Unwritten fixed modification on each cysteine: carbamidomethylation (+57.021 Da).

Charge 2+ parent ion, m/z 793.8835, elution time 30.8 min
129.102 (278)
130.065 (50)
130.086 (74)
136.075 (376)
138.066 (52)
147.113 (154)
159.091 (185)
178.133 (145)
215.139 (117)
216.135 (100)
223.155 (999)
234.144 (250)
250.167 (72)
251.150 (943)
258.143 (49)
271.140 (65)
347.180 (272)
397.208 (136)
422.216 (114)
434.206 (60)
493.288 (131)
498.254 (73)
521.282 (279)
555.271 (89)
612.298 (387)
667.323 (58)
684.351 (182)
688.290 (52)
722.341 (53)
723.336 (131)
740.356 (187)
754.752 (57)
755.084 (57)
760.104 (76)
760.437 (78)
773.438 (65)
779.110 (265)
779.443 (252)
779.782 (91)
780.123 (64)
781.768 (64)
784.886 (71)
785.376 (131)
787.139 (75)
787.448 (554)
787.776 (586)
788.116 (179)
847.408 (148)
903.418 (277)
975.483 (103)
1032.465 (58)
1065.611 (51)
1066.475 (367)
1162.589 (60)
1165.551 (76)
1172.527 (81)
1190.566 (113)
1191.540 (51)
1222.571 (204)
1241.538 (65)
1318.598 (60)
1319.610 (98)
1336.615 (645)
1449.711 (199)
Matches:
1. HLNGVYYQGGTYSK: 0.99
Molecular formula: C72H103N19O22
Calculated mass: 1585.7525 Da
Matched intensity: 67%
Protein match: Fibrinogen gamma chain (FGG, P02679)
Fragment assignments:
129.102 (278) [y1-H2O]
130.065 (50) [unassigned]
130.086 (74) [y1-NH3]
136.075 (376) [imm. Y]
138.066 (52) [unassigned]
147.113 (154) [y1]
159.091 (185) [unassigned]
178.133 (145) [unassigned]
215.139 (117) [unassigned]
216.135 (100) [y2-H2O]
223.155 (999) [a2]
234.144 (250) [y2]
250.167 (72) [unassigned]
251.150 (943) [b2]
258.143 (49) [unassigned]
271.140 (65) [int. NGV]
347.180 (272) [b3-H2O]
397.208 (136) [y3]
422.216 (114) [b4]
434.206 (60) [int. NGVY]
493.288 (131) [a5]
498.254 (73) [y4]
521.282 (279) [b5]
555.271 (89) [y5]
612.298 (387) [y6]
667.323 (58) [b6-NH3]
684.351 (182) [b6]
688.290 (52) [unassigned]
722.341 (53) [y7-H2O]
723.336 (131) [y7-NH3]
740.356 (187) [y7]
754.752 (57) [unassigned]
755.084 (57) [unassigned]
760.104 (76) [unassigned]
760.437 (78) [unassigned]
773.438 (65) [unassigned]
779.110 (265) [unassigned]
779.443 (252) [unassigned]
779.782 (91) [unassigned]
780.123 (64) [unassigned]
781.768 (64) [unassigned]
784.886 (71) [unassigned]
785.376 (131) [prec-NH3^2]
787.139 (75) [unassigned]
787.448 (554) [unassigned]
787.776 (586) [unassigned]
788.116 (179) [unassigned]
847.408 (148) [b7]
903.418 (277) [y8]
975.483 (103) [unassigned]
1032.465 (58) [unassigned]
1065.611 (51) [unassigned]
1066.475 (367) [y9]
1162.589 (60) [unassigned]
1165.551 (76) [y10]
1172.527 (81) [unassigned]
1190.566 (113) [b11]
1191.540 (51) [unassigned]
1222.571 (204) [y11]
1241.538 (65) [unassigned]
1318.598 (60) [y12-H2O]
1319.610 (98) [unassigned]
1336.615 (645) [y12]
1449.711 (199) [y13]

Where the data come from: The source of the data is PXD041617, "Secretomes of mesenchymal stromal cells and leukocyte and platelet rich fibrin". Sample species: Homo sapiens. Sample conditions: material: L-PRF conditioned medium; extract: conditioned medium, 3 kDa ultrafiltration. The proteins underwent trypsin digestion. The spectra come from LTQ Orbitrap Elite, and fragmentation was by HCD.